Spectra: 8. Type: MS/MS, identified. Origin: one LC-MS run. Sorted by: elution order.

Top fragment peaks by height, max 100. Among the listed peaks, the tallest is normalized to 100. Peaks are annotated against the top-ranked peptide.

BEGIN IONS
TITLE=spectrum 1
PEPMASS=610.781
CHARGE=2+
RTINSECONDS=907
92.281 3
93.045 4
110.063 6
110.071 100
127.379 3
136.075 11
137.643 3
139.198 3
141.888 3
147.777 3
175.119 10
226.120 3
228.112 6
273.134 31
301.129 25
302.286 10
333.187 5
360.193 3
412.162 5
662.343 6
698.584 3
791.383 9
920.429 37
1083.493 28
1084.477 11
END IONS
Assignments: 175.12 = y(1) +R, 333.19 = y(3) +SA, 662.34 = y(6) +SLE, 791.38 = y(7) +E, 920.43 = y(8) +E, 1083.49 = y(9) +Y, 301.13 = b(2) +HY, 412.16 = b(3)-H2O, 273.13 = a(2), 110.07 = immonium H, 136.08 = immonium Y
Match: HYEESLESAR - secure
Elemental formula: C51H77N15O20

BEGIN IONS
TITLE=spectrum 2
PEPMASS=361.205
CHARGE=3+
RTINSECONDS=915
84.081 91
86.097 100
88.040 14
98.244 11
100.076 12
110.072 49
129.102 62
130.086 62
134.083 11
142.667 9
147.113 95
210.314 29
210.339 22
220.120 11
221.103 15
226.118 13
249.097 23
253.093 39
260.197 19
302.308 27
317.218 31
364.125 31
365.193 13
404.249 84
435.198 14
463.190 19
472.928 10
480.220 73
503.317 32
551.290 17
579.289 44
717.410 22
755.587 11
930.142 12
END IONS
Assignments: 147.11 = y(1) +K, 260.20 = y(2) +L, 317.22 = y(3) +G, 404.25 = y(4) +S, 503.32 = y(5) +V, 717.41 = y(7) +DV, 365.19 = b(3) +VQH, 480.22 = b(4) +D, 579.29 = b(5) +V, 129.10 = y(1)-H2O, 130.09 = y(1)-NH3, 463.19 = b(4)-NH3, 551.29 = a(5), 253.09 = HD internal, 84.08 = immonium K-NH3, 86.10 = immonium L/I, 88.04 = immonium D, 110.07 = immonium H
Match: VQHDVVSGLK - secure
Elemental formula: C47H80N14O15

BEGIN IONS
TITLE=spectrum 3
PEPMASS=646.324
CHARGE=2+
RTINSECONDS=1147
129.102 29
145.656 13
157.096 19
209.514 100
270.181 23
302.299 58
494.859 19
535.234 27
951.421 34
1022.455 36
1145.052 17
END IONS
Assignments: 535.23 = y(5), 951.42 = y(9), 1022.46 = y(10) +A, 157.10 = b(2) +GV, 270.18 = b(3) +I, 129.10 = a(2)
Match: GVIASTEVSADDK - probable
Elemental formula: C53H90N14O23

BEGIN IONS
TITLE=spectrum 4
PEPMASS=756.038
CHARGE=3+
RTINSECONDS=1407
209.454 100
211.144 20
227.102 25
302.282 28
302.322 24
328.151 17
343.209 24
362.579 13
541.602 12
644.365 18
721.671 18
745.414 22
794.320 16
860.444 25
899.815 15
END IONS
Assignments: 343.21 = y(3) +PAR, 644.37 = y(6) +SLT, 745.41 = y(7) +T, 860.44 = y(8) +D, 211.14 = b(2) +LP, 328.15 = PET internal
Match: LPETLQEQQDSHDTSLTPAR - probable
Elemental formula: C94H152N28O37

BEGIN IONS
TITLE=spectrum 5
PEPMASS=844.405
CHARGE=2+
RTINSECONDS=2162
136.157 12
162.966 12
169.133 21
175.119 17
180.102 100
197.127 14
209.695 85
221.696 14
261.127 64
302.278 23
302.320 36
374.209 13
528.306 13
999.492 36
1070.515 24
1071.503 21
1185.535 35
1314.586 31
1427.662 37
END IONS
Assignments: 175.12 = y(1) +R, 999.49 = y(8), 1070.52 = y(9) +A, 1185.54 = y(10) +D, 1314.59 = y(11) +E, 1427.66 = y(12) +L, 261.13 = b(2) +LM(ox), 374.21 = b(3) +L, 197.13 = b(2)-CH4SO
Match: LM(ox)LEDAGVNYEYVR - probable
Elemental formula: C74H114N18O25S
Taxon: Rhizopus oryzae

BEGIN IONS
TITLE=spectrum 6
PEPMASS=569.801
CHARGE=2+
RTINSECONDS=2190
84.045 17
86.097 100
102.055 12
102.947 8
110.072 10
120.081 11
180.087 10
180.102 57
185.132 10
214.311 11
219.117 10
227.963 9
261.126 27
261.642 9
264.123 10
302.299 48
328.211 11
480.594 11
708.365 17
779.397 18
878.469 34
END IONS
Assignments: 708.37 = y(6), 779.40 = y(7) +A, 878.47 = y(8) +V, 261.13 = b(2) +IM(ox), 86.10 = immonium L/I, 120.08 = immonium F
Match: IM(ox)VATDIFGR - probable
Elemental formula: C50H83N13O15S

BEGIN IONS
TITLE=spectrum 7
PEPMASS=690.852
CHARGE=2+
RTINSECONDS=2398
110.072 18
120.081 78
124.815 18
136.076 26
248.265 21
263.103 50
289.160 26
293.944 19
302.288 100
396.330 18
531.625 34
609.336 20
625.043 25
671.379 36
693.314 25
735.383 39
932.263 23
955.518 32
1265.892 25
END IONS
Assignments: 289.16 = y(3) +GGR, 735.38 = y(7), 263.10 = b(2) +FD, 671.38 = y(7)-CH4SO, 120.08 = immonium F
Match: FDVGNIVM(ox)VTGGR - probable
Elemental formula: C59H97N17O19S

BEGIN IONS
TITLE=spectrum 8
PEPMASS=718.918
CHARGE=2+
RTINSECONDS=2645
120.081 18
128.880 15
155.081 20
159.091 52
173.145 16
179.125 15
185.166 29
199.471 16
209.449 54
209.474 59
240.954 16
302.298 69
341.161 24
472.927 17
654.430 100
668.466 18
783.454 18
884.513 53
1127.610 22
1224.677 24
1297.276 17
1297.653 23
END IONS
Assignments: 654.43 = y(6), 884.51 = y(8) +TE, 1127.61 = y(10) +GW, 1224.68 = y(11) +P, 185.17 = a(2), 155.08 = PG internal, 341.16 = PGW internal, 159.09 = immonium W
Match: IVPGWTEPIVIGR - probable
Elemental formula: C68H109N17O17
Taxon: Rhizopus oryzae

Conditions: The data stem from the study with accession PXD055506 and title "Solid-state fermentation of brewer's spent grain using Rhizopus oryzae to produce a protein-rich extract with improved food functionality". Species listed for the study: Hordeum vulgare and Rhizopus arrhizus. Proteins were cut into peptides with trypsin. Fragmentation by HCD; spectra measured on Q Exactive HF.